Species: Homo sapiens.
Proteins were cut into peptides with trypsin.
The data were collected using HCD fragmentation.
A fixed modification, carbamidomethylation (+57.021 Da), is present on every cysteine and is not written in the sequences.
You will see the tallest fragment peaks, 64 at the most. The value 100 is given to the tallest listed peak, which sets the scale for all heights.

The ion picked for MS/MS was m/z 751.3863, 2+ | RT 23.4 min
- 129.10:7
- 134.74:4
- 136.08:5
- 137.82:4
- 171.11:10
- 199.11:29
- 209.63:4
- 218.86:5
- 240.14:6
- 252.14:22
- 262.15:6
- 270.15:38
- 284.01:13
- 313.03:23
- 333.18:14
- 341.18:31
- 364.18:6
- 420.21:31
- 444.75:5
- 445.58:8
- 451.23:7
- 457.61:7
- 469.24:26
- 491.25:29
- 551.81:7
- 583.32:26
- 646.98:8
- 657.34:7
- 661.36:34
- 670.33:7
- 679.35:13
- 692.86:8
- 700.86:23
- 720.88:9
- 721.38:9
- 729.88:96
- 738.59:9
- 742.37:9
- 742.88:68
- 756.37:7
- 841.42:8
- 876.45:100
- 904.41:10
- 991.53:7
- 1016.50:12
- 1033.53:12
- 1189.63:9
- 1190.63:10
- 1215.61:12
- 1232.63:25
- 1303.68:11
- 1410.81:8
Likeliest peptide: TPAAQR[+0.9840]SQGLASGEK [very high]
Modified residues: citrullination on R6; Elemental formula: C61H104N20O24; Precursor mass error: +3.2 ppm; Explained intensity: 61%; Bonds covered: 10 of 14; From protein: Protein DDI1 homolog 1 (DDI1, Q8WTU0); Position in protein: 119-133; Species: Homo sapiens; Order not fixed by the main ion series: S7-Q8, G9-L10, G13-K15
Ion assignments:
876.45: y9
742.88: precursor-NH3^2
270.15: b3
661.36: y7
420.21: y4
341.18: b4
491.25: y5
199.11: b2
469.24: b5
1232.63: y12
700.86: y14^2
252.14: b3-H2O
333.18: y3
1016.50: y10-NH3
1033.53: y10
1215.61: y12-NH3
171.11: a2
742.37: precursor-H2O^2
841.42: b8
451.23: b5-H2O
129.10: y1-H2O
240.14: int(PAA)